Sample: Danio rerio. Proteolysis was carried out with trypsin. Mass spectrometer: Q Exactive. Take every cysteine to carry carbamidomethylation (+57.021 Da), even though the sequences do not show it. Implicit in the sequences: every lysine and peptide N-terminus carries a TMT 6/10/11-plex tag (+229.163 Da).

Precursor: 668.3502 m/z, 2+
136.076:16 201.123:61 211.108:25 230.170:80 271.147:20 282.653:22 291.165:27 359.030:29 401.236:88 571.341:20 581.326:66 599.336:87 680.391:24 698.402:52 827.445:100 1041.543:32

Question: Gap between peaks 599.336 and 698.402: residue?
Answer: The two peaks differ by 99.066; this matches valine (V), residue mass 99.068.

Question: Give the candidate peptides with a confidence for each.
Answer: GNPTVEVDLY
Probability correct: 0.99
Alternative assignments: none

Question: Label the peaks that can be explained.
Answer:
827.445  b6
401.236  b2
599.336  b4
230.170  cleaved tag
581.326  b4-H2O
201.123  internal TV
698.402  b5
1041.543  b8
680.391  b5-H2O
571.341  a4
136.076  imm. Y

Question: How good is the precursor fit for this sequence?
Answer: A theoretical m/z of 668.3533 puts the error at -4.7 ppm.

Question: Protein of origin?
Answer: Beta-enolase isoform X1 (eno3, A0AC58IJ50), residues 16 to 25; the same sequence is also encoded elsewhere (other genes: 2).

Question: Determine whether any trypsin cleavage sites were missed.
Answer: No.